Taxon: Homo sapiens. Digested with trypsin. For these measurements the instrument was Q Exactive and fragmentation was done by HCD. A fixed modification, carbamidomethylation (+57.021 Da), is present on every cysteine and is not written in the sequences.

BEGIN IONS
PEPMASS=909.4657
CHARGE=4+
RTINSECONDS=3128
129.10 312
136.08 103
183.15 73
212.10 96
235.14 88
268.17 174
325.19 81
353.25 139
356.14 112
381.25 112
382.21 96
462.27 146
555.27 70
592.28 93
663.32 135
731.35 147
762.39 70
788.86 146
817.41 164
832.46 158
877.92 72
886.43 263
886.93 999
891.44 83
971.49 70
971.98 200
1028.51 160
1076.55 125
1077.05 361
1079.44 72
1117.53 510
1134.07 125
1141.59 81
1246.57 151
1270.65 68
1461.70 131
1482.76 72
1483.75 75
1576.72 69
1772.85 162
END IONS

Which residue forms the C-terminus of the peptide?
Arginine (R).

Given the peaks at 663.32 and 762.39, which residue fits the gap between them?
It works out to 99.07, which fits valine (V) (residue mass 99.07).

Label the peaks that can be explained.
- y5, 592.28
- y6, 663.32
- y7, 762.39
- y8, 891.44
- y10, 1117.53
- y11, 1246.57
- y13, 1461.70
- y13^2+, 731.35
- y14, 1576.72
- y14^2+, 788.86
- y16, 1772.85
- y16^2+, 886.93
- y18^2+, 971.98
- y20^2+, 1077.05
- y21^2+, 1134.07
- b4, 462.27
- b7, 817.41
- b9, 1028.51
- b10, 1141.59
- b13, 1482.76
- y16-H2O^2+, 877.92
- a2, 235.14
- int. PN, 212.10
- int. PLG, 268.17
- int. PNI, 325.19
- int. PEE, 356.14
- int. PLGI, 381.25
- int. NPLG, 382.21
- Y immonium, 136.08
- b13 M+1, 1483.75

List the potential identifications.
VYKAPEEPNIQVNPLGIPVN[Deamidated]SKEPEEVATCVGR
Estimated probability: 99%

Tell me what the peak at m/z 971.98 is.
m/z: 971.98 | Ion: y18^2+ | Description: the last 18 residues (GIPVNSKEPEEVATCVGR), charge 2+